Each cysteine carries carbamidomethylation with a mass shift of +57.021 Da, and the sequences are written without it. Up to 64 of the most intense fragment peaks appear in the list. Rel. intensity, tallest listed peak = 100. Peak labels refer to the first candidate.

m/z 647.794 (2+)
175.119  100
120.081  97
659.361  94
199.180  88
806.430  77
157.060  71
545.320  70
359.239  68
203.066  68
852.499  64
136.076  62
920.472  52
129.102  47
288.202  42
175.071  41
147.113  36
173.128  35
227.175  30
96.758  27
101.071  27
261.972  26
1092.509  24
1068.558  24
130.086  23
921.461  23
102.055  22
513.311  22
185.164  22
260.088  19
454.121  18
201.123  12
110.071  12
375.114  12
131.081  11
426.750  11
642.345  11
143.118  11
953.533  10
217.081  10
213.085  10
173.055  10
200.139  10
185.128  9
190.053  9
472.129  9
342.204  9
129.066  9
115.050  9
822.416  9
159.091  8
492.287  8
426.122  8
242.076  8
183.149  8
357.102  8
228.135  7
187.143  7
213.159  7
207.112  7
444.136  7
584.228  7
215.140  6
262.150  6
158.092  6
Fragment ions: y1 = 175.12 | Imm-F = 120.08 | y5 = 659.36 | y6 = 806.43 | y4 = 545.32 | y3 = 359.24 | b2 = 203.07 | y7 = 920.47 | y2 = 288.20 | a2 = 175.07 | b3 = 260.09 | b4 = 375.11 | int(DG) = 173.06 | int(AL) = 185.13 | b5-NH3 = 472.13 | Imm-W = 159.09 | b3-H2O = 242.08 | b4-H2O = 357.10 | y1-NH3 = 158.09
Possible peptides: {"SDGDNFNWALR": "99%"}
PTMs: none
Molecular formula: C56H79N17O19
Explained intensity: 46%
Protein: Uncharacterized protein (TRIADDRAFT_32264, B3SAJ0)
Precursor neutral mass: 1293.573 Da
Residues the ladder does not order: S1-D2

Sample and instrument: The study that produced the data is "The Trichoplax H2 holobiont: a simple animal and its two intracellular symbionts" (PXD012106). Species: Trichoplax sp. H2. Sample details: material: whole animals. Enzymatic digestion was performed using trypsin. Which instrument and fragmentation? Q Exactive and HCD.